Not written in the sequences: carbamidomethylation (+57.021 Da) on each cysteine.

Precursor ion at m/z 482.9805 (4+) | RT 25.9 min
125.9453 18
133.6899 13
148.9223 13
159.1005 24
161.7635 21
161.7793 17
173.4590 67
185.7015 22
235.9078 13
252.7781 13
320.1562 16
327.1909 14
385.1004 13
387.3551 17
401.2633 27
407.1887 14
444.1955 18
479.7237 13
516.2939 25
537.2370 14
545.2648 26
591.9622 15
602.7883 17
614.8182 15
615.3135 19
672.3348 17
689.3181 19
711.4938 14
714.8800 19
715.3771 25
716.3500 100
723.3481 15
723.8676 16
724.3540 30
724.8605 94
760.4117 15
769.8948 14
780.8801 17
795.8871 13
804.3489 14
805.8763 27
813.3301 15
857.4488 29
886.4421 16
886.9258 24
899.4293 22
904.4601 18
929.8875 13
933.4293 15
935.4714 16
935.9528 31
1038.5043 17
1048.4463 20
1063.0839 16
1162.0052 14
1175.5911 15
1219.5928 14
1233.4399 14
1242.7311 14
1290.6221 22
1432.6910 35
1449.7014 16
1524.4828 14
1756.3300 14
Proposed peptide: SSQSLVTHDAKGDSEDPR - fairly confident, 90%
Mods: none
Theoretical neutral mass: 1927.8872 Da
Explained intensity: 14%
Backbone bonds with an ion: 8 of 17
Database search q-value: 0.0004
Source protein: ATP-binding cassette sub-family A member 7 (Abca7, Q91V24)
Location: 1037-1054
Taxon: Mus musculus
Neutral mass: 1927.893 Da
Order not shown by the fragments: S1-Q3, L5-H8, K11-G12, S14-P17
Peak annotations:
125.9453 18 unknown
133.6899 13 unknown
148.9223 13 unknown
159.1005 24 z1
161.7635 21 unknown
161.7793 17 unknown
173.4590 67 unknown
185.7015 22 unknown
235.9078 13 unknown
252.7781 13 unknown
320.1562 16 c3
327.1909 14 unknown
385.1004 13 unknown
387.3551 17 unknown
401.2633 27 unknown
407.1887 14 c4
444.1955 18 z8++
479.7237 13 z9++
516.2939 25 unknown
537.2370 14 z10++
545.2648 26 unknown
591.9622 15 unknown
602.7883 17 unknown
614.8182 15 c12++
615.3135 19 unknown
672.3348 17 c13++
689.3181 19 unknown
711.4938 14 unknown
714.8800 19 unknown
715.3771 25 unknown
716.3500 100 unknown
723.3481 15 unknown
723.8676 16 unknown
724.3540 30 unknown
724.8605 94 unknown
760.4117 15 unknown
769.8948 14 unknown
780.8801 17 unknown
795.8871 13 unknown
804.3489 14 unknown
805.8763 27 z15++
813.3301 15 unknown
857.4488 29 c8
886.4421 16 unknown
886.9258 24 unknown
899.4293 22 unknown
904.4601 18 unknown
929.8875 13 unknown
933.4293 15 unknown
935.4714 16 unknown
935.9528 31 unknown
1038.5043 17 unknown
1048.4463 20 unknown
1063.0839 16 unknown
1162.0052 14 unknown
1175.5911 15 unknown
1219.5928 14 unknown
1233.4399 14 unknown
1242.7311 14 unknown
1290.6221 22 unknown
1432.6910 35 unknown
1449.7014 16 unknown
1524.4828 14 unknown
1756.3300 14 unknown

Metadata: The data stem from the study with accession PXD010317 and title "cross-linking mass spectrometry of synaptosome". Sample organism: Mus musculus. Sample details: run type: fraction series; strain: C57BL/6; material: cerebellum; extract: synaptosome fraction; treatment: DSSO cross-linking; fraction: SCX fraction 17. Proteolysis was carried out with trypsin. Fragmentation: ETD; instrument: LTQ Orbitrap Elite.